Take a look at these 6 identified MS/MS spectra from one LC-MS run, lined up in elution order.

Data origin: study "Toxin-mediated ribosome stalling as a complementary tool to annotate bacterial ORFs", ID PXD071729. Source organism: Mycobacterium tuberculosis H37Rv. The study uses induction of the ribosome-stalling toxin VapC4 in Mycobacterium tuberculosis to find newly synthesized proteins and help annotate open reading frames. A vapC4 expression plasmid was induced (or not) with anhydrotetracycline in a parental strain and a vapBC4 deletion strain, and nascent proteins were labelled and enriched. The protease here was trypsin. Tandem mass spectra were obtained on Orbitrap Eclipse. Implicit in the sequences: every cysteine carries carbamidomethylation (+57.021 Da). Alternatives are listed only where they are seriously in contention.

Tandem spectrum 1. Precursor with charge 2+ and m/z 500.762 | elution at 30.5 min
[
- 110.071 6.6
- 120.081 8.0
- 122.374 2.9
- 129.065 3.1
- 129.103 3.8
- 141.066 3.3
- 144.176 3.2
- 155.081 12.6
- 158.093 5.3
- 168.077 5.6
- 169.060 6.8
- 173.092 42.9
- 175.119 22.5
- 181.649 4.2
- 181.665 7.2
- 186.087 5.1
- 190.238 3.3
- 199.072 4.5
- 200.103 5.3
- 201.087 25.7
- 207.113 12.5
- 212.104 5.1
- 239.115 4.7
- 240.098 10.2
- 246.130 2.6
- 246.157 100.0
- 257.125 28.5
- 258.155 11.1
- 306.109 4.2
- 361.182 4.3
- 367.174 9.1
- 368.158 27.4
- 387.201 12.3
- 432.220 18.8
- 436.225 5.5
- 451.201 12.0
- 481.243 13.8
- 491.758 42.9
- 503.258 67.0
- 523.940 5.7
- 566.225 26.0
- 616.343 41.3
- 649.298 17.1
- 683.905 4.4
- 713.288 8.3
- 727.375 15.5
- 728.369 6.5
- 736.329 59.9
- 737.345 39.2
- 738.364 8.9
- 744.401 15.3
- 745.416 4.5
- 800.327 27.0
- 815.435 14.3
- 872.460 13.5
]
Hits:
* QGAQLAADAR | 0.99
Modifications: none | Formula: C40H69N15O15 | Bonds covered: 9 of 9 | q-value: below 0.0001
Peaks accounted for: [(129.065, "internal GA"), (158.093, "a2"), (168.077, "b2-H2O"), (169.060, "b2-NH3"), (175.119, "y1"), (186.087, "b2"), (200.103, "internal AQ"), (239.115, "b3-H2O"), (240.098, "b3-NH3"), (246.157, "y2"), (257.125, "b3"), (361.182, "y3"), (367.174, "b4-H2O"), (368.158, "b4-NH3"), (432.220, "y4"), (481.243, "b5-NH3"), (491.758, "p-H2O++"), (503.258, "y5"), (616.343, "y6"), (727.375, "y7-NH3"), (744.401, "y7"), (815.435, "y8"), (872.460, "y9")]
Likely also present: AESFDEM[Oxidation]R, charge 2, m/z 500.71; its peaks: b2 201.087, y3 451.201, y4 566.225, y5 713.288, y6 800.327

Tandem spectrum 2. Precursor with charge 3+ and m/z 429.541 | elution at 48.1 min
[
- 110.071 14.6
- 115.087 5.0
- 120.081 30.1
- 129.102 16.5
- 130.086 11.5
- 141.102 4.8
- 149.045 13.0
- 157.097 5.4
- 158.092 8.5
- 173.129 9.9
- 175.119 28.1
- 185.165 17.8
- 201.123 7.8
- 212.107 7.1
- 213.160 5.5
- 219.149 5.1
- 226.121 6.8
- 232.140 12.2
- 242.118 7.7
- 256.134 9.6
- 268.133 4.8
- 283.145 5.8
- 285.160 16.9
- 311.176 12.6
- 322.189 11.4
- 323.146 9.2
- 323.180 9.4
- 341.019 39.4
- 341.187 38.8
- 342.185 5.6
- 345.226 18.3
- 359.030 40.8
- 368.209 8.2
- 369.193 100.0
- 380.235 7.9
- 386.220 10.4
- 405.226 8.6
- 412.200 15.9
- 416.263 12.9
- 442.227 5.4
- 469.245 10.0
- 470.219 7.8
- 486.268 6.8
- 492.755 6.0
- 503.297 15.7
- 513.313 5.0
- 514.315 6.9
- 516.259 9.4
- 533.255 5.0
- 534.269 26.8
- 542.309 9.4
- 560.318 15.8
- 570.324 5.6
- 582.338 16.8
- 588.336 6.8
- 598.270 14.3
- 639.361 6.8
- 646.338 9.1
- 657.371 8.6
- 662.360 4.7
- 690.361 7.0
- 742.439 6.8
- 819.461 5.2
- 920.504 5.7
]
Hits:
* GQHFCPGSALGR | 0.99
Modifications: only the fixed ones | Formula: C54H83N19O16S | Bonds covered: 9 of 11 | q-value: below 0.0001
Peaks accounted for: [(110.071, "immonium H"), (120.081, "immonium F"), (158.092, "a2"), (175.119, "y1"), (232.140, "y2"), (323.146, "b3"), (345.226, "y3"), (416.263, "y4"), (470.219, "b4"), (486.268, "y5-NH3"), (503.297, "y5"), (542.309, "y6-H2O"), (560.318, "y6"), (639.361, "y7-H2O"), (657.371, "y7")]

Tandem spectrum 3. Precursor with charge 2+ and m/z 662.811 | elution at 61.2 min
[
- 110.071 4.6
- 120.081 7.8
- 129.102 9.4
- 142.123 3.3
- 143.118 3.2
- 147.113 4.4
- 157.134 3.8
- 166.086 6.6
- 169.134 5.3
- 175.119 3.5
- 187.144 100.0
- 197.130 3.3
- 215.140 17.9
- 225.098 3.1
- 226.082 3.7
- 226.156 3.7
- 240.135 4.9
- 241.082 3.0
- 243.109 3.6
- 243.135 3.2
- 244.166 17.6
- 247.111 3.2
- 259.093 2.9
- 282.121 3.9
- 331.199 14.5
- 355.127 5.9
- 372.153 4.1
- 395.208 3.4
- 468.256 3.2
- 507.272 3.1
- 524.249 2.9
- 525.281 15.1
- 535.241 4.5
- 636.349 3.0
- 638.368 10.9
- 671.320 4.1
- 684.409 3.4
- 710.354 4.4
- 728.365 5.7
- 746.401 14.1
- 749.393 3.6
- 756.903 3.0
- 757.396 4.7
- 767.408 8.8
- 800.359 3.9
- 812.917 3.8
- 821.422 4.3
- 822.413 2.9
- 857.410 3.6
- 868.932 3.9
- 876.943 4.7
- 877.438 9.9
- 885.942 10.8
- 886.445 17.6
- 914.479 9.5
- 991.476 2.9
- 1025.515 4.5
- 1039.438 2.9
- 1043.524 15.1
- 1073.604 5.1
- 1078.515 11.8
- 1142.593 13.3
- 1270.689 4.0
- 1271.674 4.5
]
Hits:
* VM[Oxidation]SGGMPAAAFGGR | 0.90
Modifications: oxidation on M2 | Formula: C55H89N17O17S2 | Bonds covered: 6 of 13 | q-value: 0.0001
Peaks accounted for: [(120.081, "immonium F"), (175.119, "y1"), (247.111, "b2"), (507.272, "y5"), (746.401, "y8"), (877.438, "y9"), (991.476, "y11"), (1078.515, "y12")]
Likely also present: TLEENQKVEFEIGHSPK, charge 3, m/z 662.34; its peaks: y1 147.113, b2 215.140, y2 244.166, y3 331.199, y4 468.256, y5 525.281, y6 638.368, y7 767.408, y8 914.479, y9 1043.524, y10 1142.593, y11 1270.689

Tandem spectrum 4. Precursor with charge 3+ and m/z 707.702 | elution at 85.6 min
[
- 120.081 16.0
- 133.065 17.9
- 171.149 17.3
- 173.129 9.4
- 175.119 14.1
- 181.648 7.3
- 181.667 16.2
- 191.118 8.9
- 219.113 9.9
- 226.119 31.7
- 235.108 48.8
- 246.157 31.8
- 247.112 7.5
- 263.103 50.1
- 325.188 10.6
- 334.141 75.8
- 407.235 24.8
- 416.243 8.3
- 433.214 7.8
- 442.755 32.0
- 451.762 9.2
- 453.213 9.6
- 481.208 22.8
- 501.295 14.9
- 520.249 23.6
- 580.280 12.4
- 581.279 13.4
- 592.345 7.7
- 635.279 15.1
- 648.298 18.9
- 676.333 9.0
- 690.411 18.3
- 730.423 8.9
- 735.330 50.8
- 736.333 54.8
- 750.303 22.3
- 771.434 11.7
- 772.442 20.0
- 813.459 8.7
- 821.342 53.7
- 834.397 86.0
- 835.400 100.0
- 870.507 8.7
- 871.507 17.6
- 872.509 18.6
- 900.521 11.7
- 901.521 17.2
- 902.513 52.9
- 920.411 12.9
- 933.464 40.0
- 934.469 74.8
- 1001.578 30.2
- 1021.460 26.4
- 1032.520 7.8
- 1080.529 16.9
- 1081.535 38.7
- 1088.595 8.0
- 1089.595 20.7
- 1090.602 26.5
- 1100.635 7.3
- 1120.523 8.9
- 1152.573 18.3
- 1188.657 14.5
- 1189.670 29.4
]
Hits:
* RLTPYVTAVVTVADDGGSSGR | 0.99
Modifications: none | Formula: C90H149N27O32 | Bonds covered: 11 of 20 | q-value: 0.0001
Peaks accounted for: [(175.119, "y1"), (407.235, "b7-H2O++"), (416.243, "b7++"), (442.755, "b8-H2O++"), (451.762, "b8++"), (501.295, "b9++"), (520.249, "y6"), (592.345, "b11-H2O++"), (635.279, "y7"), (730.423, "b6"), (750.303, "y8"), (813.459, "b7-H2O"), (821.342, "y9"), (902.513, "b8"), (920.411, "y10"), (1001.578, "b9"), (1021.460, "y11"), (1120.523, "y12")]

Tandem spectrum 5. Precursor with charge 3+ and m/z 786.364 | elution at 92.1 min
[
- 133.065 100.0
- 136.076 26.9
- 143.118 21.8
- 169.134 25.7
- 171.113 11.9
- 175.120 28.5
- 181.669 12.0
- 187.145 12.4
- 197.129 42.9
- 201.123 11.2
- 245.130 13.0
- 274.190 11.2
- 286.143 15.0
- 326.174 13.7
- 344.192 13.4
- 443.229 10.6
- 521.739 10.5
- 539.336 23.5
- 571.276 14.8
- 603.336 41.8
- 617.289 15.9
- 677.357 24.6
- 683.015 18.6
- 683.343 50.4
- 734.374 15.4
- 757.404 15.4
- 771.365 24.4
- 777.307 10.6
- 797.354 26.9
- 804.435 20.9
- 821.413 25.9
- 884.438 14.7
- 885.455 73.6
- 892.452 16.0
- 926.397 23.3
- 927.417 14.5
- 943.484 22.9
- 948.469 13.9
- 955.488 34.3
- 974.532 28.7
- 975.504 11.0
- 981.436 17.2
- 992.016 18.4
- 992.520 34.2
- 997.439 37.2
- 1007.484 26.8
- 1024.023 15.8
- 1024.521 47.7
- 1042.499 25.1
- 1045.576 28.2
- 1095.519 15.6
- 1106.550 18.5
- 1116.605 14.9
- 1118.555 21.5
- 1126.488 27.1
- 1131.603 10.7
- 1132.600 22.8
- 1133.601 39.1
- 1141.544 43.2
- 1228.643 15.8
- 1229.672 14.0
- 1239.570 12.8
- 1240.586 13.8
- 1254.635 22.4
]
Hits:
* DKDSPEVIAYLEAENDYTER | 0.90
Modifications: none | Formula: C101H153N25O40 | Bonds covered: 8 of 19 | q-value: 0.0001
Peaks accounted for: [(136.076, "immonium Y"), (175.120, "y1"), (771.365, "b7"), (797.354, "y6"), (926.397, "y7"), (955.488, "b9"), (997.439, "y8"), (1118.555, "b10"), (1126.488, "y9"), (1239.570, "y10")]

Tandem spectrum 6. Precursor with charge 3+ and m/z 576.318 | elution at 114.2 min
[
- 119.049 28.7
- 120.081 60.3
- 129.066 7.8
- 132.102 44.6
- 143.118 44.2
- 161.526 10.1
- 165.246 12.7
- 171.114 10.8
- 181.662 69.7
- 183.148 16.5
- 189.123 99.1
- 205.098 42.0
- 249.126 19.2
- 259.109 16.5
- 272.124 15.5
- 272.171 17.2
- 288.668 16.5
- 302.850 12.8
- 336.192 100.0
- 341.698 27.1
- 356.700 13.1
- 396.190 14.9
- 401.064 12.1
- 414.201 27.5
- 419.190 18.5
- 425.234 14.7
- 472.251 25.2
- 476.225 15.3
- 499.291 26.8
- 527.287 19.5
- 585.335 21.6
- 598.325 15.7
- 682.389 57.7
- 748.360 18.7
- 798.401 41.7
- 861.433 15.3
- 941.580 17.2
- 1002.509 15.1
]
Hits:
* FTAALDELLAPLAEPR | 0.90
Modifications: none | Formula: C79H127N19O24 | Bonds covered: 7 of 15 | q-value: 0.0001
Peaks accounted for: [(120.081, "immonium F"), (249.126, "b2"), (272.171, "y2"), (341.698, "y6++"), (472.251, "y4"), (585.335, "y5"), (682.389, "y6"), (748.360, "b7"), (861.433, "b8")]